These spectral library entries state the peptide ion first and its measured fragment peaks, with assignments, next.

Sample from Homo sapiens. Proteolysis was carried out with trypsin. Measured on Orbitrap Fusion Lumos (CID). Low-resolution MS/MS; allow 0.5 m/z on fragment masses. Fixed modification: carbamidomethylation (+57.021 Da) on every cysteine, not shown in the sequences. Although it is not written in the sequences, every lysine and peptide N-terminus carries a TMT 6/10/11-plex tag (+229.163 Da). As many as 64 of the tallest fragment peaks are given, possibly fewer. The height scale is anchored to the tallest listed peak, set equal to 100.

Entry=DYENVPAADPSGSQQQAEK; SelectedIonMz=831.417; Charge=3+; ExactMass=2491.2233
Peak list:
355.15: 11; 376.29: 18 = y1; 477.38: 3
505.39: 21 = y2; 506.42: 6 = y2 13C; 552.95: 4 = y8(2+)
576.40: 25 = y3; 577.42: 7 = y3 13C; 636.24: 20
637.26: 6; 645.12: 91 = y10(2+); 651.48: 3 = b10(2+)
686.35: 4; 693.77: 6; 702.68: 30 = y11(2+)
704.40: 16 = y4; 705.41: 10 = y4 13C; 714.57: 4
728.59: 4; 738.14: 15 = y12(2+); 751.36: 10 = b4
752.37: 4 = b4 13C; 793.31: 4; 799.88: 10
804.43: 4; 811.41: 4; 812.75: 6
813.56: 18; 814.48: 4; 815.42: 7 = y5-NH3
816.53: 3 = y5-NH3 13C; 819.93: 13; 822.27: 71 = y14(2+)
849.53: 5; 850.44: 100 = b5; 851.40: 64 = b5 13C
871.83: 5; 895.32: 13 = b15(2+); 939.45: 4
959.42: 12 = b16(2+); 960.52: 4; 994.88: 26 = b17(2+)
1018.49: 7 = b7; 1019.51: 7; 1047.56: 4 = y7
1050.67: 3; 1059.44: 6; 1067.45: 7
1068.55: 5; 1089.51: 22 = b8; 1090.52: 18 = b8 13C
1104.56: 4 = y8; 1139.49: 3; 1204.52: 42 = b9
1205.54: 40 = b9 13C; 1206.55: 3; 1267.53: 7
1268.47: 7; 1288.60: 11 = y10; 1289.68: 11
1388.65: 5 = b11; 1389.61: 5 = b11 13C; 1403.67: 4 = y11
1404.68: 5
Certainty: 0.99

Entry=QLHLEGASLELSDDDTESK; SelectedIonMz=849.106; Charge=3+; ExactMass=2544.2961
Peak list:
376.28: 10 = y1; 425.79: 5 = b5(2+); 454.27: 8 = b2-NH3 or b6(2+)
463.28: 25 = y2; 471.34: 4 = b2; 489.73: 14 = b7(2+)
524.28: 27 = b8-H2O(2+); 533.37: 15 = b8(2+); 575.90: 4
580.82: 27 = b9-H2O(2+); 589.80: 6 = b9(2+); 592.36: 17 = y3
608.40: 8 = b3; 619.90: 4 = y9(2+); 640.41: 4
645.43: 5 = b10-H2O(2+); 654.36: 100 = b10(2+); 655.05: 12
693.39: 20 = y4; 696.87: 4; 701.89: 5 = b11-H2O(2+)
710.97: 56 = b11(2+); 721.43: 7 = b4; 730.37: 5
745.42: 19 = b12-H2O(2+); 746.38: 4; 754.39: 21 = b12(2+)
755.01: 4; 802.93: 6 = b13-H2O(2+); 808.44: 17 = y5
811.96: 32 = b13(2+); 816.01: 3; 816.98: 4
831.18: 4; 837.14: 15; 869.53: 18 = b14(2+)
899.66: 5; 907.68: 5; 908.54: 6
917.98: 4 = b15-H2O(2+); 923.43: 19 = y6; 927.06: 31 = b15(2+)
968.51: 8 = b16-H2O(2+); 977.54: 22 = b16(2+); 978.54: 8 = b7
1020.47: 6 = y7-H2O; 1033.03: 9 = b17-H2O(2+); 1038.47: 31 = y7
1039.36: 4 = y7 13C; 1042.08: 49 = b17(2+); 1065.57: 3 = b8
1076.50: 9 = b18-H2O(2+); 1085.50: 23 = b18(2+) or y18-H2O(2+); 1107.51: 8 = y8-H2O
1125.47: 60 = y8; 1126.51: 7 = y8 13C; 1220.55: 5 = y9-H2O
1238.49: 25 = y9; 1239.47: 4 = y9 13C; 1307.70: 6 = b10
1349.60: 4 = y10-H2O; 1367.55: 14 = y10; 1420.75: 3 = b11
1567.65: 4 = y12
Certainty: 0.98

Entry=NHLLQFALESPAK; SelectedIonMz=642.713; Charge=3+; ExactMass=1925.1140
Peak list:
376.26: 20 = y1; 418.35: 9 = b5(2+); 431.62: 6
435.32: 5; 447.33: 6 = y2; 489.36: 12
491.84: 16 = b6(2+); 499.89: 5; 505.20: 7
515.30: 25; 527.25: 50 = b7(2+); 527.90: 12
530.78: 6; 544.35: 65 = y3; 545.30: 8 = y3 13C
550.30: 6; 560.41: 14; 562.67: 18
563.38: 5; 569.78: 6; 575.17: 5
583.86: 32 = b8(2+); 599.32: 10; 601.49: 9 = y9-H2O(2+)
605.41: 9; 610.42: 4 = y9(2+); 615.49: 5
619.39: 29; 621.45: 78; 624.64: 4
628.37: 11; 631.30: 39 = y4; 633.83: 7
648.46: 10 = b9(2+); 652.08: 6; 664.41: 5
674.39: 4; 677.92: 6; 682.96: 24 = b10-H2O(2+)
683.89: 19; 685.25: 4; 689.41: 22 = b4-H2O
690.38: 6; 691.97: 100 = b10(2+); 706.55: 21
707.65: 9; 712.38: 4; 719.52: 15
742.32: 5; 760.40: 13 = y5; 775.95: 13 = b12(2+)
796.85: 5; 798.48: 7; 800.49: 12
802.49: 6; 827.36: 5; 850.06: 12
862.44: 5; 869.49: 4; 873.54: 6 = y6
884.45: 4; 885.44: 9; 917.56: 7
1064.60: 4
Certainty: 0.99

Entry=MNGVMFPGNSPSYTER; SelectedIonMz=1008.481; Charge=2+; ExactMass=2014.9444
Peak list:
361.10: 9 = b1; 475.20: 11 = b2; 532.19: 18 = b3
603.35: 15 = a4; 604.34: 11; 631.27: 57 = b4
632.32: 17 = b4 13C; 734.39: 12 = a5; 752.50: 15
762.35: 50 = b5; 763.40: 33; 803.44: 15
822.54: 9; 862.48: 9; 881.50: 16 = a6
882.44: 12; 896.35: 24; 901.46: 9
909.42: 72 = b6; 910.43: 62; 923.41: 9
936.38: 8 = y8-NH3; 944.94: 14; 954.29: 9
976.80: 23; 978.45: 9 = a7; 986.73: 17
991.44: 16; 993.10: 9; 993.96: 8
1000.24: 64 = p-NH3(2+); 1087.81: 9; 1089.07: 18
1090.44: 9 = y10-NH3; 1091.49: 12; 1107.51: 82 = y10
1108.54: 100; 1121.51: 37; 1155.43: 10
1177.48: 16 = b9; 1195.39: 11; 1238.61: 13
1254.50: 26 = y11; 1255.55: 62; 1264.51: 9 = b10
1265.59: 13; 1303.16: 9; 1308.51: 11
1360.55: 12; 1365.60: 13; 1385.57: 24 = y12
1386.58: 63; 1473.56: 13; 1485.48: 18
1541.66: 13 = y14; 1542.63: 28; 1656.69: 38
1787.71: 13; 1842.74: 24; 1858.71: 26
1859.66: 17; 1860.73: 10; 1861.71: 17
1862.84: 15
Certainty: 0.99

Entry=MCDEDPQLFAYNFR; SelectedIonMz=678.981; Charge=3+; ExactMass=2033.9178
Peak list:
226.10: 16; 257.20: 9; 376.27: 22
406.46: 16; 409.39: 7 = y6(2+); 436.28: 17 = y3
437.25: 6 = y3 13C; 465.93: 10 = y7(2+); 489.39: 8 = b6(2+)
497.84: 9; 513.35: 33; 514.32: 12
544.55: 11; 553.46: 88 = b7(2+); 554.32: 8
566.50: 5; 570.01: 9; 572.30: 10
578.26: 25 = y9(2+); 578.89: 56; 599.29: 47 = y4
600.34: 29; 601.38: 11; 609.72: 55 = b8(2+)
610.33: 100; 626.55: 7; 627.55: 5
636.05: 7 = y10(2+); 655.30: 8; 659.17: 10
664.07: 6; 667.57: 18; 670.34: 42 = y5
671.26: 22 = y5 13C; 673.53: 8; 683.84: 13
718.74: 16 = b10(2+); 719.41: 63; 720.49: 6
732.80: 12; 762.26: 14; 765.33: 8 = b4
800.65: 16 = b11(2+); 801.35: 5; 817.39: 69 = y6
818.38: 61; 819.39: 5; 830.75: 16
880.34: 64 = b5; 881.35: 36 = b5 13C; 882.30: 8
905.45: 14; 906.50: 11; 930.51: 13 = y7
931.44: 21; 940.02: 7; 941.14: 6
1053.46: 7; 1105.39: 20 = b7; 1106.39: 23
1107.38: 6; 1219.49: 5; 1224.59: 5
1225.54: 8
Certainty: 0.99